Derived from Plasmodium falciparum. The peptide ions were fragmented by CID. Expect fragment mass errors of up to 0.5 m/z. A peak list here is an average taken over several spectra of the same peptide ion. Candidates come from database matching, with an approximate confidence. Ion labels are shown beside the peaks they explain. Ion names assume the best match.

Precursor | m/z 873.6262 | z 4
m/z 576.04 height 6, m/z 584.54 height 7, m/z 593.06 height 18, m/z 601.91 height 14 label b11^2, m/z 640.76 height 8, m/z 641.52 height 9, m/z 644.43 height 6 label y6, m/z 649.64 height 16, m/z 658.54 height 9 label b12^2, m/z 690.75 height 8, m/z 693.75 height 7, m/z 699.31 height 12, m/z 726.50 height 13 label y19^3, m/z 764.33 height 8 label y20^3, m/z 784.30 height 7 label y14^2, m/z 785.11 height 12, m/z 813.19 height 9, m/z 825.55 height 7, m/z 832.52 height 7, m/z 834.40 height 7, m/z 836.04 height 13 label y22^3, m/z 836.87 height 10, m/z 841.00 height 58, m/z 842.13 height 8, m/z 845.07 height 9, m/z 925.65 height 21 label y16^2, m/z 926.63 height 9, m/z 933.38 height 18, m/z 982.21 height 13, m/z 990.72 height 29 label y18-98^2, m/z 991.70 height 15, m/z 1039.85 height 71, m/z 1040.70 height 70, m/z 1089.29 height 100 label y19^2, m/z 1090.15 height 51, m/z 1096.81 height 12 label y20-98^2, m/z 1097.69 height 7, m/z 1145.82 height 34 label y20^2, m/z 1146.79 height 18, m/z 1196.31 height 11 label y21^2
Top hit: KNSSNNNNNNTIVDIS(+79.97)DGDYTNDEEGTNKPK - moderate, 65% or KNSSNNNNNNTIVDISDGDYT(+79.97)NDEEGTNKPK - very low, 10% or KNSSNNNNNNTIVDISDGDY(+79.97)TNDEEGTNKPK - very low, 10%